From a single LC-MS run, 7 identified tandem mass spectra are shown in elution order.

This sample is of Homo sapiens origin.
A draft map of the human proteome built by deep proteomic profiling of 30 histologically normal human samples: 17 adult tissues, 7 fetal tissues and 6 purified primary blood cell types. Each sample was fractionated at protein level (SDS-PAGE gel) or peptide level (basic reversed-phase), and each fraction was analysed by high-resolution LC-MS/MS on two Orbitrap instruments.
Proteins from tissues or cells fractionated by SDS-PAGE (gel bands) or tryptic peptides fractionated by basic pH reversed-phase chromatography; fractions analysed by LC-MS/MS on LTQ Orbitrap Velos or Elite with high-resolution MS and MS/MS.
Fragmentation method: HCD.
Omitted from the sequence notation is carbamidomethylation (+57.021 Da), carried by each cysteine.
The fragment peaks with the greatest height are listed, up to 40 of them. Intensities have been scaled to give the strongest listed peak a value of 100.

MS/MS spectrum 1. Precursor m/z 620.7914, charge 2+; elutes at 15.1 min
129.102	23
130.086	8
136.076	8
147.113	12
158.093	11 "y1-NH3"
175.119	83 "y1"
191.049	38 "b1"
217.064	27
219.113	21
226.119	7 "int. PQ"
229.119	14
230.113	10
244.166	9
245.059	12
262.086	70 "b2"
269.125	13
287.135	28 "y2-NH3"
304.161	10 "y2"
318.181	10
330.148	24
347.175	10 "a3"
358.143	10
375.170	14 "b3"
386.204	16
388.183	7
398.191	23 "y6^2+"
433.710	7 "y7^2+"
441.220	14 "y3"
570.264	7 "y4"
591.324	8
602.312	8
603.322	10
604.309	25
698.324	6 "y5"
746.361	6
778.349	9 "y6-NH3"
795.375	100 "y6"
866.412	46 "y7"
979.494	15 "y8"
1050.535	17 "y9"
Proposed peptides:
- [+43.0058]-M[+15.9949]ALAPQEHER, 0.99
Intensity explained: 65%
Source protein: 28S rRNA (cytosine(4447)-C(5))-methyltransferase (NOP2, P46087)

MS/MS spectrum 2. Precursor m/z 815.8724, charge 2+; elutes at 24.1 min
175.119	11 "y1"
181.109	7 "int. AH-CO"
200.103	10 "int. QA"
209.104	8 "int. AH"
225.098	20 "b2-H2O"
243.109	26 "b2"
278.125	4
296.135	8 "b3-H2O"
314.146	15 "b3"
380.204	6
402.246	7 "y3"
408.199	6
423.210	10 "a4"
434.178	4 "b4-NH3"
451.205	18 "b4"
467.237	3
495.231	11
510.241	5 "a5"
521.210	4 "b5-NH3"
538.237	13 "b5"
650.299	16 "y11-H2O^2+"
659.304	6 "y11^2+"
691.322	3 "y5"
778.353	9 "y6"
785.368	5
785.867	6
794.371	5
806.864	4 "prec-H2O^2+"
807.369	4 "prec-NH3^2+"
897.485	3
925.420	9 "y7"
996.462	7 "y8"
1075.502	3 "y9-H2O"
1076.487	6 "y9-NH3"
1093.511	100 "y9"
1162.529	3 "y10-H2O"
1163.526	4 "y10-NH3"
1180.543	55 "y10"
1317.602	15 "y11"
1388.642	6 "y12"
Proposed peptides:
- [+43.0058]-AQAHSPAFSCEQVR, 0.99
Intensity explained: 89%
Source protein: Monocyte differentiation antigen CD14 (CD14, P08571)

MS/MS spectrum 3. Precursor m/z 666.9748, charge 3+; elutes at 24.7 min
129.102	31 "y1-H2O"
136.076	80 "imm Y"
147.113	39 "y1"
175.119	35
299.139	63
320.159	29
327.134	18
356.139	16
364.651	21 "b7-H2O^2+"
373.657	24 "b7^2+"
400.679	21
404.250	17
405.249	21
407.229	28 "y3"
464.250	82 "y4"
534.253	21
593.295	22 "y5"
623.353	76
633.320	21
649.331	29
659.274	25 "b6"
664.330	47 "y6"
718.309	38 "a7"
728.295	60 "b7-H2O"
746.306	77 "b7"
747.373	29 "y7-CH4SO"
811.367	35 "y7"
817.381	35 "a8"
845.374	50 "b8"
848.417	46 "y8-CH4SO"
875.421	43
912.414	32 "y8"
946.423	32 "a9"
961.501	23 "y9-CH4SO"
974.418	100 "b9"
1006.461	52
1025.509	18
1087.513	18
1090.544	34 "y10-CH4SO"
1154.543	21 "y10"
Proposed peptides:
- SGRDENSVELTM[+15.9949]AEGPYK, 0.99
Intensity explained: 67%
Source protein: Neutral alpha-glucosidase AB (GANAB, Q14697)

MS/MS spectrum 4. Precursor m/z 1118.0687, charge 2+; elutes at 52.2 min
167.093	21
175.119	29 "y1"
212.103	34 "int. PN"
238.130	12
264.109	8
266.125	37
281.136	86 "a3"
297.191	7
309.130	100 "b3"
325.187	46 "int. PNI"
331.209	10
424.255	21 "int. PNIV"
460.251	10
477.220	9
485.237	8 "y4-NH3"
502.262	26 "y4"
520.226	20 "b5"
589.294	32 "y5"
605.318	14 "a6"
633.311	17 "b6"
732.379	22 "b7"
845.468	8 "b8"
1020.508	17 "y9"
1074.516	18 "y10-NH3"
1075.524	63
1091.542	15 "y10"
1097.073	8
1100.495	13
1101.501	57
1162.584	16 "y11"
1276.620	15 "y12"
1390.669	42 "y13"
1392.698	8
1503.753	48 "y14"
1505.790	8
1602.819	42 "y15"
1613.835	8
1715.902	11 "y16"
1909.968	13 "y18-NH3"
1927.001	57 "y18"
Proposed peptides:
- [+43.0058]-AGHPNIVINNAAGNFISPTER, 0.99
Intensity explained: 73%
Source protein: 2,4-dienoyl-CoA reductase [(3E)-enoyl-CoA-producing], mitochondrial (DECR1, Q16698)

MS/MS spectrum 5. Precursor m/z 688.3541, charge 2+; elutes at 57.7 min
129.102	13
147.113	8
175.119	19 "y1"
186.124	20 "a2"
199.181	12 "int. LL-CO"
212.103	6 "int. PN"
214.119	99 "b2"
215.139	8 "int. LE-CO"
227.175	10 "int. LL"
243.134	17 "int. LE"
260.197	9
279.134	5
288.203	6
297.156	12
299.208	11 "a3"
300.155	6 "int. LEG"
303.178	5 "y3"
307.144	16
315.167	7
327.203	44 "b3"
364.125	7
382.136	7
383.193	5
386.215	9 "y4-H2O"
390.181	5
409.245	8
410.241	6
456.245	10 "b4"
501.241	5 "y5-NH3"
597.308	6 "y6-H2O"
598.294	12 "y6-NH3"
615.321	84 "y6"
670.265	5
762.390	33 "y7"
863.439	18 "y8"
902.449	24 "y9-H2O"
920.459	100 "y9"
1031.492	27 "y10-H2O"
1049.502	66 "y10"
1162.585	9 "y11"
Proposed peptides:
- [+43.0058]-GLLEGTFPNTGAR, 0.99
Intensity explained: 84%
Source protein: Protein transport protein Sec23B (SEC23B, Q15437)

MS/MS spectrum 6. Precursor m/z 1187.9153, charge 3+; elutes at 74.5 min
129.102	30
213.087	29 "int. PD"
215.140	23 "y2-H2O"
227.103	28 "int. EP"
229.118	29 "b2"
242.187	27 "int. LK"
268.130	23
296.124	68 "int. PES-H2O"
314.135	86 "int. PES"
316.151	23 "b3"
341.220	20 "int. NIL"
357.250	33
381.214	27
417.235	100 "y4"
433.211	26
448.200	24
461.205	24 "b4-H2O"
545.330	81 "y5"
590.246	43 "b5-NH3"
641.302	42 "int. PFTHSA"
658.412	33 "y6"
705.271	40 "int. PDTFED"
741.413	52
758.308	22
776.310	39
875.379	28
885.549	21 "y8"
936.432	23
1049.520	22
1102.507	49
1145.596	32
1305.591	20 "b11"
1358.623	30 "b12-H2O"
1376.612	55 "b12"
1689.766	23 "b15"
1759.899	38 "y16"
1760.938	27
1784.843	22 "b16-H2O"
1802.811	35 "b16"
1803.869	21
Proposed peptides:
- IDSYQEPFTHSAPESIPDTFEDAVNILKPSTI, 0.90
Intensity explained: 66%
Source protein: NAD-dependent malic enzyme, mitochondrial (ME2, P23368)

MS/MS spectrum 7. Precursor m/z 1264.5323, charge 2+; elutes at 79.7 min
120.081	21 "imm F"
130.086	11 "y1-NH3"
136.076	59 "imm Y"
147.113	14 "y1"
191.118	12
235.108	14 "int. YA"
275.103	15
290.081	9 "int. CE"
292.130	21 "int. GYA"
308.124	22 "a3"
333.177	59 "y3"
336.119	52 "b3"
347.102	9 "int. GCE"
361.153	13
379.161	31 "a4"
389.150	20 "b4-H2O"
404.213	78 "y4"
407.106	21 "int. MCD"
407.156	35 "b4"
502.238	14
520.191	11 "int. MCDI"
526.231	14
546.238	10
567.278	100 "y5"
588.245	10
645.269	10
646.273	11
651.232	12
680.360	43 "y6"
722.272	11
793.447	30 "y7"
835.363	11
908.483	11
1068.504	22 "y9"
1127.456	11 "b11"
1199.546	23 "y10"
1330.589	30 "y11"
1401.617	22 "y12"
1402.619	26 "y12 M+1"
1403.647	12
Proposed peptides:
- N[+0.9840]GYAFGGGCELAMMCDIIYAGEK, 0.99
Intensity explained: 83%
Source protein: Enoyl-CoA hydratase, mitochondrial (ECHS1, P30084)